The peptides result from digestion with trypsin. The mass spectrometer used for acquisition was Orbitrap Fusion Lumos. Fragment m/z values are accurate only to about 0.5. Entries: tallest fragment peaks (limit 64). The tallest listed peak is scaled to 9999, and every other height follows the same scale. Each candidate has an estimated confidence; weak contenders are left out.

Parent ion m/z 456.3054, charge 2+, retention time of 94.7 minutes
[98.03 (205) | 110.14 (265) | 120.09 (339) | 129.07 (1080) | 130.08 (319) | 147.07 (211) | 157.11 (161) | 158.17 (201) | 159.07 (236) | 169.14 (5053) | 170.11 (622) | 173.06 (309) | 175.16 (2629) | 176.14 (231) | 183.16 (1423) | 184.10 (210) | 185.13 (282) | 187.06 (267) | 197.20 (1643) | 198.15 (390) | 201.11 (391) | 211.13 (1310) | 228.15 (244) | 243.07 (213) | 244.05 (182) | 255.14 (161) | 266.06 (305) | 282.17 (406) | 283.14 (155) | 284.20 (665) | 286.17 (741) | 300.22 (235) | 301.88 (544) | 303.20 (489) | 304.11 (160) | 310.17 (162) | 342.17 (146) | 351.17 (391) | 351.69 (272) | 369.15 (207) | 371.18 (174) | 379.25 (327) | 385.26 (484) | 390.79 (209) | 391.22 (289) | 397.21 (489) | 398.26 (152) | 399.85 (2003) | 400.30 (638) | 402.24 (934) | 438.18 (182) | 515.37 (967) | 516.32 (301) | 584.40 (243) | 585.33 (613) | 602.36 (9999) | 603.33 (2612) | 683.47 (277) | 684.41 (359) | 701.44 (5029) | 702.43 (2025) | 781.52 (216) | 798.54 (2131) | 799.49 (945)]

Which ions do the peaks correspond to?
175.16 (y1 +R), 303.20 (y2 +K), 402.24 (y3 +V), 515.37 (y4 +L), 602.36 (y5 +S), 701.44 (y6 +V), 798.54 (y7 +P), 399.85 (y7^2+), 211.13 (b2 +LP), 310.17 (b3 +V), 397.21 (b4 +S), 157.11 (y1-H2O), 158.17 (y1-NH3), 286.17 (y2-NH3), 385.26 (y3-NH3), 584.40 (y5-H2O), 585.33 (y5-NH3), 683.47 (y6-H2O), 684.41 (y6-NH3), 781.52 (y7-NH3), 379.25 (b4-H2O), 183.16 (a2), 282.17 (a3), 398.26 (b4 13C), 516.32 (y4 13C), 603.33 (y5 13C), 702.43 (y6 13C), 799.49 (y7 13C)

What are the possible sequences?
LPVSLVKR
Posterior probability: 99%
Could also be: none

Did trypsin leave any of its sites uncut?
Missed after K7; count 1.

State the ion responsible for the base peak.
The ion y5 gives the peak at m/z 602.36; it corresponds to the last 5 residues (SLVKR), charge 1+.

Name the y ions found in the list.
y1, y2, y3, y4, y5, y6 and y7.